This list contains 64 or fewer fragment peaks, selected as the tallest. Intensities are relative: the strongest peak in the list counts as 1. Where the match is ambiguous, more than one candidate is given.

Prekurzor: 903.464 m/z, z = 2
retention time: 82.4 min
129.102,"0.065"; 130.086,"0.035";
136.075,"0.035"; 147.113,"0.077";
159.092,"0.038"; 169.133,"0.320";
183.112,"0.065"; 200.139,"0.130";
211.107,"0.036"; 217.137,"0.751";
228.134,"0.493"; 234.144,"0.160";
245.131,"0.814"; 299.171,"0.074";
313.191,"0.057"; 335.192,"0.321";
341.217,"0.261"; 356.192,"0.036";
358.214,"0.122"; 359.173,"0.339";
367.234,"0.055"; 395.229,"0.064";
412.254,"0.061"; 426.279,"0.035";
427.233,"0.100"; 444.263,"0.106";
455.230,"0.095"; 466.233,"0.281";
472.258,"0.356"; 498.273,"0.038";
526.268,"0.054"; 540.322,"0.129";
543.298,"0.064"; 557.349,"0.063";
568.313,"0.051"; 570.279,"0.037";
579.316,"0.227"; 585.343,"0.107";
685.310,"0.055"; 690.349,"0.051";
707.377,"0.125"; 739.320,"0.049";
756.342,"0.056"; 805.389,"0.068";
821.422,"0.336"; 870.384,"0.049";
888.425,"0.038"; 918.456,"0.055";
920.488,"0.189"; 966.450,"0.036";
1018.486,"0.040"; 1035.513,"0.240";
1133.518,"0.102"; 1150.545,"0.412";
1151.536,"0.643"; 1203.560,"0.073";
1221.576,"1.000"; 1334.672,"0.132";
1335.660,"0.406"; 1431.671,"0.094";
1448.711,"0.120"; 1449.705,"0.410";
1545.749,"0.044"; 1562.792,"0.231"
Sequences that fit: {"IMLNLADDVNQLMTSK": 0.99}
Modified residues: none; Elemental formula: C76H132N20O26S2; Calculated mass: 1804.9063 Da; Share of listed intensity explained: 71%; Observed mass: 1804.913 Da; Order not shown by the fragments: I1-M2
Peak assignments: y1-H2O (129.102), y1-NH3 (130.086), y1 (147.113), int LN-CO (200.139), a2 (217.137), int LN (228.134), y2 (234.144), b2 (245.131), int NLA (299.171), y3 (335.192), int LNL (341.217), int NQL (356.192), b3 (358.214), int MLN (359.173), int LNLA (412.254), a4 (444.263), b4-NH3 (455.230), y4 (466.233), b4 (472.258), a5 (557.349), b5-NH3 (568.313), y5 (579.316), b5 (585.343), y6-NH3 (690.349), y6 (707.377), y7 (821.422), y8 (920.488), y9-NH3 (1018.486), y9 (1035.513), y10-NH3 (1133.518), y10 (1150.545), y11-H2O (1203.560), y11 (1221.576), y12 (1334.672), y13-NH3 (1431.671), y13 (1448.711)

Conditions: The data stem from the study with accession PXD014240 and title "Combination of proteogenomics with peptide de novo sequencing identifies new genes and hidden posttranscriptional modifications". In terms of species, the sample is from Sordaria macrospora. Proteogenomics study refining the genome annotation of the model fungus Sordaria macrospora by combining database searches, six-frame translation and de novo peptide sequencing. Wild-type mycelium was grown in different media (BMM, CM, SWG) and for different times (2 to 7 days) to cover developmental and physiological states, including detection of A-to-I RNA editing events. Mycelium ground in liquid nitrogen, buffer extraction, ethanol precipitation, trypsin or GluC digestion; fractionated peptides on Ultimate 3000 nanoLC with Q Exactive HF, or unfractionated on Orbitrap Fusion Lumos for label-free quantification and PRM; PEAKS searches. Experimental condition: strain: R19027 (wild type); genotype: wild type; genome: PRJNA391581; material: mycelium; time: 7 days; medium: BMM liquid medium; method: trypsin digestion, pH 8. Peptides were produced with trypsin as the protease.